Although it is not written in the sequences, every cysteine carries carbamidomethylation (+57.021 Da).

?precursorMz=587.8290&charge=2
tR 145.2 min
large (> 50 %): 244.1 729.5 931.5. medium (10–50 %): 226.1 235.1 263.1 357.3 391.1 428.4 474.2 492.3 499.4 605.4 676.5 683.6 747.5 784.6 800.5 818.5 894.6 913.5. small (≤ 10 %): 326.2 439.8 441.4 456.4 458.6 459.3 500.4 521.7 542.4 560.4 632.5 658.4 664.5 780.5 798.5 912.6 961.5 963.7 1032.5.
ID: DFQTIAAAIPK
Match confidence: high
Alternatives: none close
PTMs: none | Formula: C54H87N13O16 | Monoisotopic mass: 1173.6394 Da | Mass error: +3.5 ppm | Explained intensity: 87% | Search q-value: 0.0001 | Order not fixed by the main ion series: D1-F2, P10-K11
Ions assigned: 235.1 is a2 | 244.1 is y2 | 263.1 is b2 | 357.3 is y3 | 391.1 is b3 | 428.4 is y4 | 474.2 is b4-H2O | 492.3 is b4 | 499.4 is y5 | 500.4 is y5 13C | 605.4 is b5 | 658.4 is b6-H2O | 676.5 is b6 | 683.6 is y7 | 729.5 is b7-H2O | 747.5 is b7 | 784.6 is y8 | 800.5 is b8-H2O | 818.5 is b8 | 894.6 is y9-H2O | 912.6 is y9 | 913.5 is b9-H2O | 931.5 is b9

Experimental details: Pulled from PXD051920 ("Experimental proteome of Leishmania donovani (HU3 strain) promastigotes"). Sample species: Leishmania donovani. The enzyme used for digestion was trypsin. What were the spectra measured on? LTQ Orbitrap Velos. Fragment m/z values are accurate only to about 0.5.